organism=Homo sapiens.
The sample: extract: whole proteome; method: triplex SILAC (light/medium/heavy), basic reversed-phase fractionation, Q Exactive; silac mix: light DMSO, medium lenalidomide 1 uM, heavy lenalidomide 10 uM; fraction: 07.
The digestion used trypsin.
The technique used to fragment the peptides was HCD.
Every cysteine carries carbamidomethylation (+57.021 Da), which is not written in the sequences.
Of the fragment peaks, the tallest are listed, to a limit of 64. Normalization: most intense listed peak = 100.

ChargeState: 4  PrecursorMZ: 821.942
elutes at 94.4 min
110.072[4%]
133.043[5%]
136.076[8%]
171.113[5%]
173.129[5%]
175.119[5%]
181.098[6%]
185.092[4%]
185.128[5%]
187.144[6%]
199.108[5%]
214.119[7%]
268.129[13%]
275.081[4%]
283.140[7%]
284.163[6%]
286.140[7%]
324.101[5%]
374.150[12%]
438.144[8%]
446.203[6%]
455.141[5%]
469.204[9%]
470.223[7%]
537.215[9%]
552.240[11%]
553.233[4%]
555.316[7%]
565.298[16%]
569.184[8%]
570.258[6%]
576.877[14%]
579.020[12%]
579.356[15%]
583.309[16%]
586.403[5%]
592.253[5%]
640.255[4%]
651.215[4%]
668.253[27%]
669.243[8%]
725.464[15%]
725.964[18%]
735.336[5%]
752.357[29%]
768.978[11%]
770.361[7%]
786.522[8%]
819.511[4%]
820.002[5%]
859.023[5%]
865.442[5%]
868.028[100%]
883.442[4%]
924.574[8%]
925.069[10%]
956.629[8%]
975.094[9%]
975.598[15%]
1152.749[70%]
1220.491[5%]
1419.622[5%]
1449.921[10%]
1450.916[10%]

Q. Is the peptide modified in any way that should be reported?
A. Nope.

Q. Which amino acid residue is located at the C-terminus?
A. Arginine, symbol R.

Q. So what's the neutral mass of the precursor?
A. Taking the proton mass 1.00728 off the m/z and then multiplying by 4 gives 3283.739 Da.

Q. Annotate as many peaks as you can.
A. y17(2+) = 868.028 | y11 = 1152.749 | b5 = 668.253 | y14(2+) iso1 = 725.964 | int PTSPSI = 583.309 | y17(3+) iso1 = 579.356 | y14(2+) = 725.464 | y19(2+) iso1 = 975.598 | y11(2+) = 576.877 | int PTS-H2O = 268.129 | y17(3+) = 579.020 | b3 = 374.150 | y15(2+) = 768.978 | y14 iso1 = 1450.916 | y18(2+) iso1 = 925.069 | y14 = 1449.921 | int PANGE = 469.204 | b4 = 537.215 | y19(2+) = 975.094 | y9 = 956.629 | int NCYM = 569.184 | y7 = 786.522 | y18(2+) = 924.574 | immonium Y = 136.076 | int NCY = 438.144 | int PAN = 283.140 | int PTS = 286.140 | b2 = 214.119 | int PTSPS = 470.223 | int PT-H2O = 181.098 | int CYM = 455.141 | int PT = 199.108 | y5 = 586.403 | int CY = 324.101 | y1 = 175.119 | y17-H2O(2+) = 859.023 | immonium C(cam) = 133.043 | int GI = 171.113 | int SP = 185.092 | int NC = 275.081 | a5 = 640.255

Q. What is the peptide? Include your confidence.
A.
1. VNCYMPANGETVTLPTSPSIPVGISLGLLKR 99%

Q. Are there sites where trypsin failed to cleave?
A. 1 (after K30).

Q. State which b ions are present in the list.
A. b2, b3, b4 and b5.